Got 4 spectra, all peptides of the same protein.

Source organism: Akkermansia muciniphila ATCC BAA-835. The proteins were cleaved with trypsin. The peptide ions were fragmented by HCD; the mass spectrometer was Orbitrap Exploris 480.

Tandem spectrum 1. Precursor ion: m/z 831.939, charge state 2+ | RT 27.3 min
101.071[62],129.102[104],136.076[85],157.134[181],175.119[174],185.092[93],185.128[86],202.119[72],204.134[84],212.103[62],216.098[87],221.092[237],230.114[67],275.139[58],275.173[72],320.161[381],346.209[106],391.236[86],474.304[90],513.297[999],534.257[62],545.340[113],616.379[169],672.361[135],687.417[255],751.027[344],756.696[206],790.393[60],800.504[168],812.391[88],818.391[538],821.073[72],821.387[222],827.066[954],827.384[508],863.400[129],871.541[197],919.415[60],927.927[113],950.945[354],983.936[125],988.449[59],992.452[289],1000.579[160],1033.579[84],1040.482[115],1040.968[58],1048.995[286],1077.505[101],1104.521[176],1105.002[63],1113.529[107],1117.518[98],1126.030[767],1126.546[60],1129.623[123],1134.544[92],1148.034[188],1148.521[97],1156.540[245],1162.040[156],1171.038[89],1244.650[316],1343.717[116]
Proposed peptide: YGVVDEEALAAAKAAGK
Est. probability: 99%
Annotation:
101.071[62] (?),129.102[104] (y1-H2O),136.076[85] (Y immonium),157.134[181] (?),175.119[174] (?),185.092[93] (?),185.128[86] (?),202.119[72] (?),204.134[84] (y2),212.103[62] (?),216.098[87] (?),221.092[237] (b2),230.114[67] (?),275.139[58] (?),275.173[72] (y3),320.161[381] (b3),346.209[106] (y4),391.236[86] (?),474.304[90] (y5),513.297[999] (?),534.257[62] (b5),545.340[113] (y6),616.379[169] (y7),672.361[135] (y14++),687.417[255] (y8),751.027[344] (?),756.696[206] (?),790.393[60] (?),800.504[168] (y9),812.391[88] (?),818.391[538] (?),821.073[72] (?),821.387[222] (?),827.066[954] (?),827.384[508] (?),863.400[129] (?),871.541[197] (y10),919.415[60] (?),927.927[113] (?),950.945[354] (?),983.936[125] (?),988.449[59] (?),992.452[289] (?),1000.579[160] (y11),1033.579[84] (?),1040.482[115] (?),1040.968[58] (?),1048.995[286] (?),1077.505[101] (?),1104.521[176] (?),1105.002[63] (?),1113.529[107] (?),1117.518[98] (?),1126.030[767] (?),1126.546[60] (?),1129.623[123] (y12),1134.544[92] (?),1148.034[188] (?),1148.521[97] (?),1156.540[245] (?),1162.040[156] (?),1171.038[89] (?),1244.650[316] (y13),1343.717[116] (y14)

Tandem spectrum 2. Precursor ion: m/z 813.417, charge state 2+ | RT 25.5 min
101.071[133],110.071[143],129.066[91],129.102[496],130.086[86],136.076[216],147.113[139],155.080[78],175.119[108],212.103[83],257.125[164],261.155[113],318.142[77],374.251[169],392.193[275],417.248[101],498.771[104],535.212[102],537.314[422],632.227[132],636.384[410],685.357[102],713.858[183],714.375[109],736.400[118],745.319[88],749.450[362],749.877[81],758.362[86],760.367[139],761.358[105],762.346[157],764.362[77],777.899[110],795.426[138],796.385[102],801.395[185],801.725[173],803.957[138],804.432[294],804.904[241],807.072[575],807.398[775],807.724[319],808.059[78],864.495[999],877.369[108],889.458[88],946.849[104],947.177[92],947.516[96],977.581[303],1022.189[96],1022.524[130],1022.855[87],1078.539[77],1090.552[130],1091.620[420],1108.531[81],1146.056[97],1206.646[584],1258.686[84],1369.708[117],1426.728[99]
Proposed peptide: AGAGYDNIDIVYARK
Est. probability: 99%
Annotation:
101.071[133] (a2),110.071[143] (?),129.066[91] (b2),129.102[496] (y1-H2O),130.086[86] (y1-NH3),136.076[216] (Y immonium),147.113[139] (y1),155.080[78] (?),175.119[108] (?),212.103[83] (?),257.125[164] (b4),261.155[113] (?),318.142[77] (?),374.251[169] (y3),392.193[275] (?),417.248[101] (?),498.771[104] (?),535.212[102] (b6),537.314[422] (y4),632.227[132] (b7-NH3),636.384[410] (y5),685.357[102] (y11++),713.858[183] (?),714.375[109] (?),736.400[118] (?),745.319[88] (b8-NH3),749.450[362] (?),749.877[81] (?),758.362[86] (?),760.367[139] (?),761.358[105] (?),762.346[157] (b8),764.362[77] (?),777.899[110] (y14++),795.426[138] (?),796.385[102] (?),801.395[185] (?),801.725[173] (?),803.957[138] (?),804.432[294] (?),804.904[241] (prec-NH3++),807.072[575] (?),807.398[775] (?),807.724[319] (?),808.059[78] (?),864.495[999] (y7),877.369[108] (b9),889.458[88] (?),946.849[104] (?),947.177[92] (?),947.516[96] (?),977.581[303] (y8),1022.189[96] (?),1022.524[130] (?),1022.855[87] (?),1078.539[77] (?),1090.552[130] (?),1091.620[420] (y9),1108.531[81] (?),1146.056[97] (?),1206.646[584] (y10),1258.686[84] (?),1369.708[117] (y11),1426.728[99] (y12)

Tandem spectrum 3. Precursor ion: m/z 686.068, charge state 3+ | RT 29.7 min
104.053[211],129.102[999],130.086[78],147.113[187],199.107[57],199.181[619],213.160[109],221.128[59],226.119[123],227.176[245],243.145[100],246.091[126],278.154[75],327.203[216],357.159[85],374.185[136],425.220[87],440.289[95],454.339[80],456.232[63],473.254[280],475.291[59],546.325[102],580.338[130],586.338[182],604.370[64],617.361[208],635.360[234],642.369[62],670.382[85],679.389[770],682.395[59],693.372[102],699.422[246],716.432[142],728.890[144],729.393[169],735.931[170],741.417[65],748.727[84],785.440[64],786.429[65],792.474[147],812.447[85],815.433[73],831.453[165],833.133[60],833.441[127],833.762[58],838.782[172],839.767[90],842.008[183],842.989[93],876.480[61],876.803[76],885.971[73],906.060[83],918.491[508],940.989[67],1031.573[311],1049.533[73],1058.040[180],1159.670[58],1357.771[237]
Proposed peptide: MNKVLIPTKLSDVAANTLK
Est. probability: 99%
Annotation:
104.053[211] (M immonium),129.102[999] (y1-H2O),130.086[78] (y1-NH3),147.113[187] (y1),199.107[57] (internal PT),199.181[619] (internal LI-CO),213.160[109] (internal VL),221.128[59] (?),226.119[123] (?),227.176[245] (internal LI),243.145[100] (internal NK),246.091[126] (b2),278.154[75] (?),327.203[216] (internal PTK),357.159[85] (b3-NH3),374.185[136] (b3),425.220[87] (?),440.289[95] (internal IPTK),454.339[80] (internal KVLI),456.232[63] (b4-NH3),473.254[280] (b4),475.291[59] (y4),546.325[102] (y5),580.338[130] (y11++),586.338[182] (b5),604.370[64] (b11-H2O++),617.361[208] (y6),635.360[234] (?),642.369[62] (?),670.382[85] (y13-H2O++),679.389[770] (y13++),682.395[59] (b6-NH3),693.372[102] (?),699.422[246] (b6),716.432[142] (y7),728.890[144] (?),729.393[169] (?),735.931[170] (y14++),741.417[65] (?),748.727[84] (?),785.440[64] (?),786.429[65] (?),792.474[147] (y15++),812.447[85] (?),815.433[73] (?),831.453[165] (y8),833.133[60] (?),833.441[127] (?),833.762[58] (?),838.782[172] (?),839.767[90] (?),842.008[183] (y16++),842.989[93] (?),876.480[61] (?),876.803[76] (?),885.971[73] (?),906.060[83] (y17++),918.491[508] (y9),940.989[67] (?),1031.573[311] (y10),1049.533[73] (?),1058.040[180] (?),1159.670[58] (y11),1357.771[237] (y13)

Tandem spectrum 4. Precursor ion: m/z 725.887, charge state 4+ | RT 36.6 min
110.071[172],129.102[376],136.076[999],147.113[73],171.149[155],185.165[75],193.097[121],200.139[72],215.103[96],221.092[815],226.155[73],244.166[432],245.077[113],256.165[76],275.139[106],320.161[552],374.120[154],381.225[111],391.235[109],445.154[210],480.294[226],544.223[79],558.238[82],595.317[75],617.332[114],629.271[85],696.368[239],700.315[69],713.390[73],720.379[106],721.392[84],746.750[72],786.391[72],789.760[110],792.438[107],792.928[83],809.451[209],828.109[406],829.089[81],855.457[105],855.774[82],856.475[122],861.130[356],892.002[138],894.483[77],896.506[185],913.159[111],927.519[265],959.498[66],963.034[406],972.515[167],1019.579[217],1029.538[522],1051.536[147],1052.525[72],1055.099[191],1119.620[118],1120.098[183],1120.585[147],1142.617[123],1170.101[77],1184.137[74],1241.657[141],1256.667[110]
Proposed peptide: YGVVDEEALAAAKAAGKNIGYLTDVHPK
Est. probability: 99%
Annotation:
110.071[172] (H immonium),129.102[376] (y1-H2O),136.076[999] (Y immonium),147.113[73] (y1),171.149[155] (?),185.165[75] (?),193.097[121] (a2),200.139[72] (internal AK),215.103[96] (internal VD),221.092[815] (b2),226.155[73] (y2-H2O),244.166[432] (y2),245.077[113] (internal DE),256.165[76] (internal GVV),275.139[106] (?),320.161[552] (b3),374.120[154] (internal DEE),381.225[111] (y3),391.235[109] (?),445.154[210] (internal DEEA),480.294[226] (y4),544.223[79] (?),558.238[82] (?),595.317[75] (y5),617.332[114] (?),629.271[85] (?),696.368[239] (y6),700.315[69] (?),713.390[73] (?),720.379[106] (?),721.392[84] (y13++),746.750[72] (y22+++),786.391[72] (?),789.760[110] (y23+++),792.438[107] (y15++),792.928[83] (?),809.451[209] (y7),828.109[406] (y24+++),829.089[81] (?),855.457[105] (?),855.774[82] (?),856.475[122] (y16++),861.130[356] (y25+++),892.002[138] (y17++),894.483[77] (?),896.506[185] (?),913.159[111] (y27+++),927.519[265] (y18++),959.498[66] (?),963.034[406] (y19++),972.515[167] (y8),1019.579[217] (y20++),1029.538[522] (y9),1051.536[147] (?),1052.525[72] (?),1055.099[191] (y21++),1119.620[118] (y22++),1120.098[183] (?),1120.585[147] (?),1142.617[123] (y10),1170.101[77] (?),1184.137[74] (y23++),1241.657[141] (y24++),1256.667[110] (y11)

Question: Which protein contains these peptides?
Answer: D-3-phosphoglycerate dehydrogenase (Amuc_0705, B2UQ07).

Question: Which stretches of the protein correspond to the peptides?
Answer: MNKVLIPTKLSDVAANTLK (1-19), AGAGYDNIDIVYARK (70-84), YGVVDEEALAAAKAAGK (231-247), YGVVDEEALAAAKAAGKNIGYLTDVHPK (231-258).

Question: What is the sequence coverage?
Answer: 62 of 523 residues (12%).